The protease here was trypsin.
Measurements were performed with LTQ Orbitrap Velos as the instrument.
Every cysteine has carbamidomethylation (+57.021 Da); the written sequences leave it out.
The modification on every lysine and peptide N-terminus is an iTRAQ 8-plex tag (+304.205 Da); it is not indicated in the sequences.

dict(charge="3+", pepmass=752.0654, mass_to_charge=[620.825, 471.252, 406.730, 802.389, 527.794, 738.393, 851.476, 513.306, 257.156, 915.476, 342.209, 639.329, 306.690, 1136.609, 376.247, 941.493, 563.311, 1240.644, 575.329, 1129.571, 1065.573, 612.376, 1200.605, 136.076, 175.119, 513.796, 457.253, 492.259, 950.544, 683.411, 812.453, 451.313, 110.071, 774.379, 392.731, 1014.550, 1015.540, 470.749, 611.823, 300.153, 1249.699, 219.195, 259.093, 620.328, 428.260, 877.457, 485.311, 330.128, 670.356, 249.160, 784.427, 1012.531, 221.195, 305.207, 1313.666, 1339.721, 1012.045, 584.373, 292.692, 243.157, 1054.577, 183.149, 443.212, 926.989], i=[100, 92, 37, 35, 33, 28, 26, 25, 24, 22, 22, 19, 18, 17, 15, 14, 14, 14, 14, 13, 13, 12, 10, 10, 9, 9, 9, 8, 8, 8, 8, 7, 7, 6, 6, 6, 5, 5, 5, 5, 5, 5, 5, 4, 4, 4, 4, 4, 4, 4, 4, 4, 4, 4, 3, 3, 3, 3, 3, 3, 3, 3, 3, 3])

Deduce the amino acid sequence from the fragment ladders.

Precursor m/z 752.0654, charge 3+, neutral mass 2253.174 Da.

Starting from water plus a proton (19.018), the y series reads from the C-terminus:
y1 175.119: +156.101 = R
y(n) 492.259: +317.140 = a gap that this step does not resolve
y(n) 639.329: +147.070 = F
y(n) 802.389: +163.060 = Y
y(n) 915.476: +113.087 = L/I
y(n) 1014.550: +99.074 = V
y(n) 1129.571: +115.021 = D
y(n) 1200.605: +71.034 = A
From: last y ion; to: whole peptide (MH+); difference: 1053.58 = a gap that this step does not resolve

b series, read from the N-terminus, starting from a proton (1.007):
b1 376.247: +375.240 = A with the terminal +304.21
b2 513.306: +137.059 = H
b3 612.376: +99.070 = V
b4 683.411: +71.035 = A
b5 812.453: +129.042 = E
b6 941.493: +129.040 = E
b7 1054.577: +113.084 = L/I
b(n) 1240.644: +186.067 = a gap that could be W, or A + D, or E + G
b(n) 1339.721: +99.077 = V

Result: AHVAEELADVLYF<317.140>R, incomplete where a mass is shown. Any L could be I.

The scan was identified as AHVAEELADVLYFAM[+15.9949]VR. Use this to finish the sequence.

Gap 317.140 -> AM[+15.9949]V (317.141)
Its calculated mass is 2253.177 Da, and the precursor gives 2253.174.

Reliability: high, 99%
Peak labels:
110.071 Imm-H
136.076 Imm-Y
175.119 y1
257.156 b2++
259.093 int(EE)
300.153 int(VAE)
306.690 b3++
330.128 int(AEE)
342.209 b4++
376.247 b1
406.730 b5++
428.260 y4-CH4SO
443.212 int(AEEL)
471.252 b6++
485.311 a2
492.259 y4
513.306 b2
527.794 b7++
563.311 b8++
575.329 y5-CH4SO
584.373 a3
611.823 b9-H2O++
612.376 b3
620.825 b9++
639.329 y5
670.356 b10++
683.411 b4
738.393 y6-CH4SO
802.389 y6
812.453 b5
851.476 y7-CH4SO
915.476 y7
941.493 b6
950.544 y8-CH4SO
1014.550 y8
1054.577 b7
1065.573 y9-CH4SO
1129.571 y9
1136.609 y10-CH4SO
1200.605 y10
1240.644 b9
1339.721 b10